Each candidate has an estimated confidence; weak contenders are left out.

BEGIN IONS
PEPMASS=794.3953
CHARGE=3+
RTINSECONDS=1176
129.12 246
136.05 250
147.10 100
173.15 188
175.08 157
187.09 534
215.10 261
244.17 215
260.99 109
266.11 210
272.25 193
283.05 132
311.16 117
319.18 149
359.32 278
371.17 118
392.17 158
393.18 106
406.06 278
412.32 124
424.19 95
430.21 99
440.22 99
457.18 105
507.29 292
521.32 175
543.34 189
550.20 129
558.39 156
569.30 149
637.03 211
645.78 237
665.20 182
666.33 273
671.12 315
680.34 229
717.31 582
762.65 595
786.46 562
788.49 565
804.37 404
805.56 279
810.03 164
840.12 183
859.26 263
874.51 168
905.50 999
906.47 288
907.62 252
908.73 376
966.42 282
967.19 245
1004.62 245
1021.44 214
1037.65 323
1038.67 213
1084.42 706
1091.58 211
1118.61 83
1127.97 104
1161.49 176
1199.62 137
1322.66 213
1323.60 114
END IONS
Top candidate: TLGESGVKQDSSTSVTSPVETSGK - almost certain
Chemical formula: C97H165N27O42
Monoisotopic mass: 2380.1605 Da
Cleavages seen: 10 of 23
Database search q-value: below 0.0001
Protein: NK-tumor recognition protein (Nktr, P30415)
Residues: 1179-1202
Measured neutral mass: 2380.164 Da
What each peak is: y1-H2O 129.12 | y1 147.10 | a2 187.09 | b2 215.10 | a3 244.17 | b3 272.25 | y7++ 359.32 | y4 392.17 | y5 521.32 | b13-H2O++ 637.03 | b13++ 645.78 | b14-H2O++ 680.34 | y7 717.31 | precursor-H2O+++ 788.49 | y8 804.37 | y9 905.50 | y9 isotope 906.47 | y10 1004.62 | y22++ or b11-H2O 1084.42 | y11 1091.58

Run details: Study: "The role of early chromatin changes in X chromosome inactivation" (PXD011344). Sample organism: Mus musculus. Experimental condition: strain: TX1072 female embryonic stem cell line or derived clone; material: embryonic stem cell nuclear extract; extract: anti-FLAG immunoprecipitation, on-bead digest. Digestion: trypsin. Mass spectrometer Orbitrap Fusion, fragmentation HCD. Expect fragment mass errors of up to 0.5 m/z.